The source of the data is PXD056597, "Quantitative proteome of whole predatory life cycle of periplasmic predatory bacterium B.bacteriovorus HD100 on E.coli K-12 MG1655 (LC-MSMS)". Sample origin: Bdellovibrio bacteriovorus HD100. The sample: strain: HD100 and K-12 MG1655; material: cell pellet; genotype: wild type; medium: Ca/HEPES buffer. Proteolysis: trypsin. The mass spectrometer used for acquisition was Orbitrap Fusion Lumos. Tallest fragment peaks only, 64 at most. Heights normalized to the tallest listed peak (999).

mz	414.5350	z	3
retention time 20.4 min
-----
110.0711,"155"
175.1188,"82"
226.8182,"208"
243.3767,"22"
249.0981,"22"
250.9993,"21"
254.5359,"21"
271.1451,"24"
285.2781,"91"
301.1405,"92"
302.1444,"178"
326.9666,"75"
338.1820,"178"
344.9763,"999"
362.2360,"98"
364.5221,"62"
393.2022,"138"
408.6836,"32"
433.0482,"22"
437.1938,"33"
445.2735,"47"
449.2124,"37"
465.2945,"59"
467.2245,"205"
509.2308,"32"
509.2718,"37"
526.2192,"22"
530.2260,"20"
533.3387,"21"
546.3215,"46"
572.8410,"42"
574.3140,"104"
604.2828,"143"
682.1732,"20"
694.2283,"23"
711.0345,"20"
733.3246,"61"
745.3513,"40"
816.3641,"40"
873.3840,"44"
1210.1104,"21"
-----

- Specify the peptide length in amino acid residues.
  Number of residues: 7.

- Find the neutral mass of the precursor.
  1240.583 Da [(m/z − 1.00728) × 3].

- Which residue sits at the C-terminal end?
  Arginine, i.e. R.

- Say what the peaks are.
  467.2245 [y3], 338.1820 [y2], 110.0711 [immonium H], 604.2828 [y4], 393.2022 [prec-CH4SO+++], 574.3140 [b3-CH4SO], 362.2360 [b1], 175.1188 [y1], 733.3246 [y5], 445.2735 [b2-CH4SO], 816.3641 [y6-CH4SO], 449.2124 [y3-H2O], 509.2718 [b2]

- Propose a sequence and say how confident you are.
  * [+304.2071]-GM[+15.9949]EHEYR | very high, 99%

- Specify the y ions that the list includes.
  y1, y2, y3, y4 and y5.

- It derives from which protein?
  Uncharacterized protein (Bd0895, Q6MPG0), residues 595 to 601.

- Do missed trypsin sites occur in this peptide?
  No missed cleavages.